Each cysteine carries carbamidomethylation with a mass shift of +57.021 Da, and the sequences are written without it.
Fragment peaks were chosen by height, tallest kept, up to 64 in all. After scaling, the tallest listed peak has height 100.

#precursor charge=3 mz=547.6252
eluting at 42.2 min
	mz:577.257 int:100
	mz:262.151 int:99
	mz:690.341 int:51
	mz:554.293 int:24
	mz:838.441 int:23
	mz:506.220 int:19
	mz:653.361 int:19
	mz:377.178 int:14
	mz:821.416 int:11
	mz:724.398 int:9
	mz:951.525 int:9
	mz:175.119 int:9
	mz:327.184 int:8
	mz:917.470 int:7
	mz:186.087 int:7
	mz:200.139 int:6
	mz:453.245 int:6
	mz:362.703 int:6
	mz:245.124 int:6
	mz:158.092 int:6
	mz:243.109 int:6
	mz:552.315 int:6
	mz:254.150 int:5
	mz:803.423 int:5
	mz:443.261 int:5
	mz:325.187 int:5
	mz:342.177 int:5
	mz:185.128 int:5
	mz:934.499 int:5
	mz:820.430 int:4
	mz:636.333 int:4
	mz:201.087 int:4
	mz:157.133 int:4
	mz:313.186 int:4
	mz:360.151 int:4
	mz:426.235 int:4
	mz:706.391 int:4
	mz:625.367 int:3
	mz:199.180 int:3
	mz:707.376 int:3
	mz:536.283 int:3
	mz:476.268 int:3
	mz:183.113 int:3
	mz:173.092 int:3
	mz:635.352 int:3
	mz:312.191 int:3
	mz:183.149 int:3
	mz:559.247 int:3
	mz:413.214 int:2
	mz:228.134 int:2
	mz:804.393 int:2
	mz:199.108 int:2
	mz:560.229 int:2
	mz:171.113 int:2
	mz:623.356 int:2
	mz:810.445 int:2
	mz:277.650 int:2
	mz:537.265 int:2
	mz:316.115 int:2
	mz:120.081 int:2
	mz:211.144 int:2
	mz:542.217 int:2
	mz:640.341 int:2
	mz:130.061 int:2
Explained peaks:
- y1, 175.119
- y2, 262.151
- y3, 377.178
- y4, 506.220
- y5, 577.257
- y6, 690.341
- y7, 803.423
- y8, 917.470
- b2, 199.108
- b3, 312.191
- b4, 426.235
- b5, 554.293
- b6, 653.361
- b7, 724.398
- b8, 838.441
- b9, 951.525
- y1-NH3, 158.092
- y2-NH3, 245.124
- y3-NH3, 360.151
- y5-H2O, 559.247
- y5-NH3, 560.229
- b5-H2O, 536.283
- b5-NH3, 537.265
- b6-H2O, 635.352
- b6-NH3, 636.333
- b7-H2O, 706.391
- b7-NH3, 707.376
- b8-H2O, 820.430
- b8-NH3, 821.416
- b9-NH3, 934.499
- a2, 171.113
- a6, 625.367
- a8, 810.445
- int(IA-CO), 157.133
- int(AE-CO), 173.092
- int(PI-CO), 183.149
- int(IA), 185.128
- int(AN), 186.087
- int(IN-CO), 200.139
- int(AE), 201.087
- int(PI), 211.144
- int(IN), 228.134
- int(NQ), 243.109
- int(AED), 316.115
- int(PIN), 325.187
- int(NQV), 342.177
- int(NQVA), 413.214
- int(PINQ), 453.245
- int(PINQV), 552.315
Likeliest peptide: TPINQVANIIAEDSR
Estimated confidence: very strong
Mods: none
Chemical formula: C69H117N21O25
Precursor error: +0.5 ppm
Explained intensity: 91%
Bonds covered: 13 of 14
Species: Aliivibrio salmonicida
Observed mass: 1639.854 Da

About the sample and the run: The sample comes from Aliivibrio salmonicida LFI1238. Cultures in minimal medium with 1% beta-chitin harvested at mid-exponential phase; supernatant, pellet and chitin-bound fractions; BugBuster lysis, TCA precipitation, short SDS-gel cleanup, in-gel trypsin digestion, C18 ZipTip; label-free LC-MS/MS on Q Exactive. Recorded for this sample: strain: LFI1238; medium: minimal medium with 1% beta-chitin as sole carbon source; time: mid-exponential phase. Protein digestion was performed with trypsin. Measured on Q Exactive (HCD).